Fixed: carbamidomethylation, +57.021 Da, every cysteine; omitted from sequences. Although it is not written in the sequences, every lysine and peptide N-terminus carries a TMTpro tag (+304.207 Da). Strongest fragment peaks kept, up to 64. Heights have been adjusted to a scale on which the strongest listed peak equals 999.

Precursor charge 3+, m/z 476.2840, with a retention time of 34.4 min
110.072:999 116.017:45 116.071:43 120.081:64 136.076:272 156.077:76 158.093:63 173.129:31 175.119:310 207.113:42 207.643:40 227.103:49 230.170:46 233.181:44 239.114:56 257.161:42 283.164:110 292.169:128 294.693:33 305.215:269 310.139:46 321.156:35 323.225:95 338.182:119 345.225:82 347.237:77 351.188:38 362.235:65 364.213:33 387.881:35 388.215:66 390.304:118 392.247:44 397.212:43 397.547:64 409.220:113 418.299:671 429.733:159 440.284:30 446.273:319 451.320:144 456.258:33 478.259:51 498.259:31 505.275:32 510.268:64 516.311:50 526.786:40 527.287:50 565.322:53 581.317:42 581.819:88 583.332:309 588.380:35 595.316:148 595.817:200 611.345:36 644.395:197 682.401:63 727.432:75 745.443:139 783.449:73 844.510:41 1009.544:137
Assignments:
| m/z | ion |
|---|---|
| 175.119 | y1 |
| 345.225 | y3 |
| 446.273 | y4 |
| 583.332 | y5 |
| 292.169 | y5^2+ |
| 682.401 | y6 |
| 783.449 | y7 |
| 1009.544 | y9 |
| 505.275 | y9^2+ |
| 418.299 | b1 |
| 644.395 | b3 |
| 745.443 | b4 |
| 844.510 | b5 |
| 158.093 | y1-NH3 |
| 257.161 | y2-NH3 |
| 565.322 | y5-H2O |
| 283.164 | y5-H2O^2+ |
| 727.432 | b4-H2O |
| 390.304 | a1 |
| 227.103 | internal PE |
| 239.114 | internal HT |
| 338.182 | internal TVH |
| 409.220 | internal VHTA |
| 110.072 | H immonium |
| 305.215 | intact tag |
Leading candidate: LPETVHTAVR, probability 99%
Elemental formula: C57[13C]7H108N16[15N]2O18
Intensity explained: 64%
Bonds covered: 7 of 9
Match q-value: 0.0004
Source protein: Transportin-3 (TNPO3, Q9Y5L0)
Protein positions: 469-478
Protein's organism: Homo sapiens
Observed mass: 1425.830 Da
Order not shown by the fragments: P2-E3, A8-V9

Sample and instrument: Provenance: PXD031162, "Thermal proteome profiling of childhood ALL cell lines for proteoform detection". Sample organism: Homo sapiens. Thermal proteome profiling of 20 childhood B cell precursor acute lymphoblastic leukemia cell lines was used to detect functional proteoform groups from peptide melting curves and to link proteoform thermal stability to drug sensitivity. Each TMTpro 16-plex set combines eight heating temperatures (41–63 °C) of two cell lines and was deeply fractionated by HiRIEF before LC-MS/MS. Sample conditions: material: cells; health: childhood B cell precursor acute lymphoblastic leukemia; extract: soluble protein after heat treatment; fraction: 55. The peptides result from digestion with trypsin. Precursors were fragmented using HCD; instrument: Q Exactive HF.